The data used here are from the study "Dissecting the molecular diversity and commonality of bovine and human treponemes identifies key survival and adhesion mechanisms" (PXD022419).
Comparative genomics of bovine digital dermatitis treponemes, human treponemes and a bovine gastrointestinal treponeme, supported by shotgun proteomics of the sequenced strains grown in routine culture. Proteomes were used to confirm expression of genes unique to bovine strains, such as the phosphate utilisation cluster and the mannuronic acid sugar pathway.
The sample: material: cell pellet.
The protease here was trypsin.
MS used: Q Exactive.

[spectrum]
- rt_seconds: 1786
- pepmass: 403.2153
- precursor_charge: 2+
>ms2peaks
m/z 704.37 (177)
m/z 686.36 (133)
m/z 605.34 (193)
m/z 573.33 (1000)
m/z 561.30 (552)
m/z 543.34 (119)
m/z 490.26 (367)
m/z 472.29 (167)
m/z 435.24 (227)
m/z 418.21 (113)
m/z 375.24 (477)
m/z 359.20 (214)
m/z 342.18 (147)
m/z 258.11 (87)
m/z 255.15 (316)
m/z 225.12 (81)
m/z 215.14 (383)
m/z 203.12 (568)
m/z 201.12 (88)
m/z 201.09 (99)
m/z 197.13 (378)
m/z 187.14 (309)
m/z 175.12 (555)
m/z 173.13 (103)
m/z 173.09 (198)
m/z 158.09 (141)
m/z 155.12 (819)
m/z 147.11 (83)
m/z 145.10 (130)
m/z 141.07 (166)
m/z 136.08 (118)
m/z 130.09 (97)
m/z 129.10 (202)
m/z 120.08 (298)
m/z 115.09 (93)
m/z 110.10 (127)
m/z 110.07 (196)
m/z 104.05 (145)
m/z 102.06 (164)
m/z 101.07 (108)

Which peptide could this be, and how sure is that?
AEGIPYR, fairly confident

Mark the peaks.
| m/z | ion |
|---|---|
| 175.12 | y1 +R |
| 435.24 | y3 +PY |
| 605.34 | y5 +GI |
| 201.09 | b2 +AE |
| 258.11 | b3 +G |
| 158.09 | y1-NH3 |
| 418.21 | y3-NH3 |
| 173.09 | a2 |
| 102.06 | imm E |
| 136.08 | imm Y |

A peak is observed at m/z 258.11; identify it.
The peak at m/z 258.11 belongs to b3, i.e. the first 3 residues (AEG), charge 1+.